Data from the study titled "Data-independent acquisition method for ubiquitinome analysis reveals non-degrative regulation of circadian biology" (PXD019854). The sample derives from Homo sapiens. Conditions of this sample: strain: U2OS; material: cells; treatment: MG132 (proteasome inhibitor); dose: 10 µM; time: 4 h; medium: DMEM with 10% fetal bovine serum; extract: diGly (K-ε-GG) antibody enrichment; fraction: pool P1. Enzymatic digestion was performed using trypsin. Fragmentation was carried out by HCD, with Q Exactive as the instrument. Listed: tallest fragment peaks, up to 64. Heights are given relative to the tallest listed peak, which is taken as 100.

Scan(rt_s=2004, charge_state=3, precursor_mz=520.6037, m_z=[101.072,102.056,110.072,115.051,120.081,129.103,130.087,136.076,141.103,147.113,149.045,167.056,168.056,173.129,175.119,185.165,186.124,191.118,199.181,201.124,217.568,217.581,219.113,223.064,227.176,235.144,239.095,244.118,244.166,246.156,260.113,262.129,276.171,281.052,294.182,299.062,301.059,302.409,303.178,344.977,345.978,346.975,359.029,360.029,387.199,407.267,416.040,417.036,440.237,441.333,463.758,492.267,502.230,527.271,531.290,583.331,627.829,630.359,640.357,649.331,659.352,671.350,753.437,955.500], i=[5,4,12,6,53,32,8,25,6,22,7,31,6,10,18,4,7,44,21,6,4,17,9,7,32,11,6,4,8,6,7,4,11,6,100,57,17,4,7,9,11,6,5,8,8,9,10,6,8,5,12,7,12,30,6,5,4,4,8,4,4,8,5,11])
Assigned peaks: y1 +R (175.119), y2 +Q (303.178), y3 +H (440.237), y4 +S (527.271), y5 +I (640.357), y6 +L (753.437), y8 +SD (955.500), y10^2 +GK(gg) (627.829), y11^2 +S (671.350), b2 +AF (219.113), a2 (191.118), int SGK(gg) (387.199), int GK(gg)SD (502.230), imm(Q) (101.072), imm(H) (110.072), imm(F) (120.081)
Sequence: AFSGK(gg)SDLISHQR
Confidence in the match: very strong
Next best: none close
Elemental formula: C66H106N22O22; Matched intensity: 29%; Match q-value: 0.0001; Observed mass: 1558.789 Da; Order not shown by the fragments: A1-F2, G4-K5, S6-D7